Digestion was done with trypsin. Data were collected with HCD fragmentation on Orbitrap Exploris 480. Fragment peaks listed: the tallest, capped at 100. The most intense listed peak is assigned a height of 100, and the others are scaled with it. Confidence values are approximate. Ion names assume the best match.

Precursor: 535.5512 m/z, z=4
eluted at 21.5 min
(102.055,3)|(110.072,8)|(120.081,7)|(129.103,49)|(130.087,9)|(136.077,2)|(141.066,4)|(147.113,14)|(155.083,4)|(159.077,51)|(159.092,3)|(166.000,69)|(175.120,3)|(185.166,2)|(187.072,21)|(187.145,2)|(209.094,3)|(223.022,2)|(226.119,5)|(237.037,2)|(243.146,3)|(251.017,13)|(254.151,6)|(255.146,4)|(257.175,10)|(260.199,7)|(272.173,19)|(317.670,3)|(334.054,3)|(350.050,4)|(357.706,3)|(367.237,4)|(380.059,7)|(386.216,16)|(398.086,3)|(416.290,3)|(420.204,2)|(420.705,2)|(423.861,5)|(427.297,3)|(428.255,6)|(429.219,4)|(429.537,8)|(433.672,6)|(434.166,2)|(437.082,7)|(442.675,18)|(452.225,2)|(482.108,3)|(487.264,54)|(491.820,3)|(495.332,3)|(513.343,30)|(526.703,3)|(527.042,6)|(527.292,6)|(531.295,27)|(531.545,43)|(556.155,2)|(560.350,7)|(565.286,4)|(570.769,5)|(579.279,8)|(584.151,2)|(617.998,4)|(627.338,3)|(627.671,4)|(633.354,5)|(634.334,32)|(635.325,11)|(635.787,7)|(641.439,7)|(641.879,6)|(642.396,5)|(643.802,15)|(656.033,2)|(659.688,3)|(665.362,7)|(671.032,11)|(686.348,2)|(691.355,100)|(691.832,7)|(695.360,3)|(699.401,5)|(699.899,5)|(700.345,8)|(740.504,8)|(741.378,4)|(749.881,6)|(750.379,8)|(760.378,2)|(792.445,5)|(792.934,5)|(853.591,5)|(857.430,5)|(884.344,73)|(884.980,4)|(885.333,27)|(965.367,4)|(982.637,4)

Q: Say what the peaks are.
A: 147.113 = y1 +K; 260.199 = y2 +L; 416.290 = y4 +GV; 513.343 = y5 +P; 257.175 = y5++; 641.439 = y6 +K; 740.504 = y7 +V; 853.591 = y8 +I; 427.297 = y8++; 982.637 = y9 +E; 491.820 = y9++; 560.350 = y10++ +H; 641.879 = y11++ +Y; 699.401 = y12++ +D; 792.445 = y13++ +W; 884.980 = y15++ +GQ; 671.032 = y17+++ +NK; 243.146 = b2 +KN; 857.430 = b7; 429.219 = b7++; 579.279 = b9++ +YH; 643.802 = b10++ +E; 429.537 = b10+++; 700.345 = b11++ +I; 749.881 = b12++ +V; 627.338 = b16+++; 129.103 = y1-H2O; 130.087 = y1-NH3; 226.119 = b2-NH3; 420.705 = b7-NH3++; 570.769 = b9-NH3++; 691.832 = b11-NH3++; 531.295 = precursor-NH3++++; 254.151 = int. PGV; 367.237 = int. PGVL; 102.055 = immonium E; 110.072 = immonium H; 136.077 = immonium Y; 159.092 = immonium W; 531.545 = precursor-NH3++++ M+1; 627.671 = b16+++ M+1; 699.899 = y12++ M+1; 750.379 = b12++ M+1

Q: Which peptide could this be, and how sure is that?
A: KNKGQWDYHEIVKPGVLK
Match probability: 99%

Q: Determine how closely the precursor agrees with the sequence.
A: Compared with the calculated m/z (535.5482), the error amounts to +5.6 ppm.

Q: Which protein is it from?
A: Dissimilatory-type sulfite reductase subunit beta (dsrB, A0A4P6HUH6, Solidesulfovibrio carbinolicus), residues 36 to 53.

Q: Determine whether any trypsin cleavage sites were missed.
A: Total missed: 2 (after K1 and K3).